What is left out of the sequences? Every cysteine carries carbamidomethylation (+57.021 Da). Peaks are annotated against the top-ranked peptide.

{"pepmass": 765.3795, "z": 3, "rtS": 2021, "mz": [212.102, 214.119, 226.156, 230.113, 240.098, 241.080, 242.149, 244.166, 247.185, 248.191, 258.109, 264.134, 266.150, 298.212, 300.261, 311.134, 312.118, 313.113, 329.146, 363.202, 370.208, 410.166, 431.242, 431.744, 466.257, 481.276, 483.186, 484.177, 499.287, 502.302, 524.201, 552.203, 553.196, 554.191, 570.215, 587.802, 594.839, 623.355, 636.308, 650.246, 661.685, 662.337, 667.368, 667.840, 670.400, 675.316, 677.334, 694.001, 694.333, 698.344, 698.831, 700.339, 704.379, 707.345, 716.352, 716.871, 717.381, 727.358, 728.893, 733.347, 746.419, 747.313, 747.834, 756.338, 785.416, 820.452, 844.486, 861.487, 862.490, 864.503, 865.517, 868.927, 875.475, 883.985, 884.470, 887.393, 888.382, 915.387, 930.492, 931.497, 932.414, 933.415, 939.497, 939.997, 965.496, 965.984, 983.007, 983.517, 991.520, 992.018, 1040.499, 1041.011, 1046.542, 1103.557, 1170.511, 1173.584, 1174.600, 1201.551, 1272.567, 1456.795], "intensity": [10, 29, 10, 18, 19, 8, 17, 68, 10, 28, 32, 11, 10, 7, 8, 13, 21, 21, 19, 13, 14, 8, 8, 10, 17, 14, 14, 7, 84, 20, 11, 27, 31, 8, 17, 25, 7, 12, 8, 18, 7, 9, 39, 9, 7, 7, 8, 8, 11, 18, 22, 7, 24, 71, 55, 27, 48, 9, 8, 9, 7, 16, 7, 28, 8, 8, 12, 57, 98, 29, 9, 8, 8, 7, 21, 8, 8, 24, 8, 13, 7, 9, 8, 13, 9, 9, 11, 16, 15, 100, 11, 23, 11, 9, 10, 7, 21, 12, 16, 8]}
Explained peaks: y2 +PK[+4.0251] at 248.191 | y6 at 704.379 | y12 at 1456.795 | y17^2 at 1041.011 | b2 +NV at 214.119 | y15-H3PO4^2 at 884.470 | y17-H3PO4^2 at 992.018
Top candidate: NVSQES[+79.9663]LETK[+4.0251]EEK[+4.0251]PEETPK[+4.0251]
Reliability: low
Observed mass: 2293.117 Da

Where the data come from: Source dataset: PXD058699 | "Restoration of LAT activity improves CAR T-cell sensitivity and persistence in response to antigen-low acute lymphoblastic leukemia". This sample is of Homo sapiens origin. Experimental condition: strain: Jurkat (CD22BBz CAR clone) co-incubated with NALM6; material: cells; time: 15 min co-incubation; extract: phosphopeptides (TiO2 and Fe-NTA enrichment); fraction: high pH fraction 5. Peptides were generated by digestion with trypsin. Fragment spectra were generated by HCD and measured on Q Exactive HF-X.